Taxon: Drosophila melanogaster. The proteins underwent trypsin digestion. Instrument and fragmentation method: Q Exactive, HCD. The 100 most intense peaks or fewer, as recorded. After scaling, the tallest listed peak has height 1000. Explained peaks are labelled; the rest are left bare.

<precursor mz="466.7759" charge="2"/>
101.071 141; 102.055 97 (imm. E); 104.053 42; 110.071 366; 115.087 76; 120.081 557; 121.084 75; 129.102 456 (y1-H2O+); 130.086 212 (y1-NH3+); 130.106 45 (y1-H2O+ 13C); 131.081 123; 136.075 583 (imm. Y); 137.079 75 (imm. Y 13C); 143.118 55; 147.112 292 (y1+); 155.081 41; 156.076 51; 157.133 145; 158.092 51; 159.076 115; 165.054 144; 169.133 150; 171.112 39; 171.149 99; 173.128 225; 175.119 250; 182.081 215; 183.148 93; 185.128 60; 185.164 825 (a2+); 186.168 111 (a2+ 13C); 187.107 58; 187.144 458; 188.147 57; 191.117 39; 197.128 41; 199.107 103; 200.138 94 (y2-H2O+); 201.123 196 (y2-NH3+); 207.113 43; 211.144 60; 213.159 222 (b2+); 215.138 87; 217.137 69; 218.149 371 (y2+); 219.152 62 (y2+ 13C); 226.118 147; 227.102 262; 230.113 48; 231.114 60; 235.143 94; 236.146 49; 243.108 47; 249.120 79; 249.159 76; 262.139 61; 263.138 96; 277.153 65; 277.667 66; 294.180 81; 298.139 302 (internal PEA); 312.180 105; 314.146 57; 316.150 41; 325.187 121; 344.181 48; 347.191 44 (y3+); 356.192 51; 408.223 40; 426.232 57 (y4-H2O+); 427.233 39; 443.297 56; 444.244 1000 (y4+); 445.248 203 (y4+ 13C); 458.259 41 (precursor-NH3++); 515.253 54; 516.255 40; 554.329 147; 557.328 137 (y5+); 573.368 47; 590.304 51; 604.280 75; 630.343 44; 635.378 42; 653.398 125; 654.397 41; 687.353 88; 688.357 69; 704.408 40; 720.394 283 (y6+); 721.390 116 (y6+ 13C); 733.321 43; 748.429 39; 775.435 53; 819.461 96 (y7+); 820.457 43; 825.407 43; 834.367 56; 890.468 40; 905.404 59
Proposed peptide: IVYLPEAK, 0.99
Chemical formula: C45H73N9O12
Error: -0.7 ppm
Share of listed intensity explained: 45%
Protein: ATP-dependent DNA helicase 2 subunit 1 (Irbp, Q23976)
Observed mass: 931.537 Da
Residues the ladder does not order: none